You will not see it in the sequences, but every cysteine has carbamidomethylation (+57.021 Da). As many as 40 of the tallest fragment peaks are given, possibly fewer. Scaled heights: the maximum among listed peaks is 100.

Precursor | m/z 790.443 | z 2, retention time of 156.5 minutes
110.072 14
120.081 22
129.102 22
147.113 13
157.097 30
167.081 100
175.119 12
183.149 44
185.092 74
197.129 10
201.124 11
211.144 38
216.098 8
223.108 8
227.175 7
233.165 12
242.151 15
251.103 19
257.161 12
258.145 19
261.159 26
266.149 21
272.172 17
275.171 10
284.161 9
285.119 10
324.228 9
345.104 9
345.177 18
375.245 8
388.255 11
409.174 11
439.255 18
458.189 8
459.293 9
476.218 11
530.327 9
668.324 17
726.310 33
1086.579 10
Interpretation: PSVPLLDNDVAALQK
Reliability: 99%
Mods: none | Calculated monoisotopic mass: 1578.8617 Da | Matched intensity: 69% | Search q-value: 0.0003 | Species: Chlamydomonas reinhardtii | Neutral mass: 1578.871 Da | Specificity: one end was not made by the enzyme | Order not fixed by the main ion series: P1-S2, P4-L5, L6-V10
Peaks accounted for: 129.102 [y1-H2O], 147.113 [y1], 157.097 [a2], 167.081 [b2-H2O], 183.149 [int PL-CO], 185.092 [b2], 197.129 [int VP], 211.144 [int PL], 227.175 [int LL], 242.151 [int LQ], 257.161 [y2-H2O], 258.145 [y2-NH3], 266.149 [b3-H2O], 275.171 [y2], 284.161 [b3], 324.228 [int PLL], 345.104 [int DND], 388.255 [y3], 439.255 [int PLLD], 458.189 [int LDND], 459.293 [y4], 530.327 [y5], 668.324 [int PLLDND], 1086.579 [y10]

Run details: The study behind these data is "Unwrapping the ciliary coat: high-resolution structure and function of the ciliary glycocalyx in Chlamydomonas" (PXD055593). The sample was taken from Chlamydomonas reinhardtii. Sample details: strain: M32; genotype: wild type; material: isolated cilia. Protease used: trypsin. Spectra were acquired by HCD fragmentation; the instrument was Q Exactive HF.